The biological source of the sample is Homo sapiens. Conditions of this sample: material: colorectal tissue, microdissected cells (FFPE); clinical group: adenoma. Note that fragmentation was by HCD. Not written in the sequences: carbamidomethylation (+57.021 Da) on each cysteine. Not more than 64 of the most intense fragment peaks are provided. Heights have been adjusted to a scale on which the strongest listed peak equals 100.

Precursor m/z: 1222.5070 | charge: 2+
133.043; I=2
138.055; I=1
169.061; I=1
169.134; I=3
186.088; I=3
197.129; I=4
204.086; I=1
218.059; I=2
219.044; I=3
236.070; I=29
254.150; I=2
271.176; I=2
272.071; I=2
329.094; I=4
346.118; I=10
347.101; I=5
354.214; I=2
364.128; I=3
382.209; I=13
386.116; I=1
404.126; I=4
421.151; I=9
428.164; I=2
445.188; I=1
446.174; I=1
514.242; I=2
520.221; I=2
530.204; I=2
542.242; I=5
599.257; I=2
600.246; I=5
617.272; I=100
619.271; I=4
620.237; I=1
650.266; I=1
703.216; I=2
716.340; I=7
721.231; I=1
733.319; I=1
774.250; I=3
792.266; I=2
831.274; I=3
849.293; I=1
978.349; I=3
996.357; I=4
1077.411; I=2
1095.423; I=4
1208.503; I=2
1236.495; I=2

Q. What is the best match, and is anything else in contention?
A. EGCVCDAGFVLSGDTCVPVGQCG 0.99

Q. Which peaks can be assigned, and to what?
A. imm. C(cam) = 133.043; b2-H2O = 169.061; VP-CO internal = 169.134; GQ internal = 186.088; VP internal = 197.129; y2-H2O = 218.059; y2 = 236.070; PVG internal = 254.150; b3-H2O = 329.094; y3-H2O = 346.118; b3 = 347.101; y3 = 364.128; PVGQ internal = 382.209; y4-NH3 = 404.126; y4 = 421.151; b4-H2O = 428.164; VGQC internal = 445.188; b4 = 446.174; y5 = 520.221; PVGQC internal = 542.242; y6-NH3 = 600.246; y6 = 617.272; b6-H2O = 703.216; y7 = 716.340; b6 = 721.231; b7-H2O = 774.250; b7 = 792.266; b8-H2O = 831.274; b8 = 849.293; b9-H2O = 978.349; b9 = 996.357; b10-H2O = 1077.411; b10 = 1095.423; b11 = 1208.503; y12 = 1236.495

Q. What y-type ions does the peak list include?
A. y2, y3, y4, y5, y6, y7 and y12.

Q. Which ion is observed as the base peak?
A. The m/z 617.272 peak is y6, meaning the last 6 residues (PVGQCG), charge 1+.

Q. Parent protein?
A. IgGFc-binding protein (FCGBP, Q9Y6R7), residues 2369 to 2391.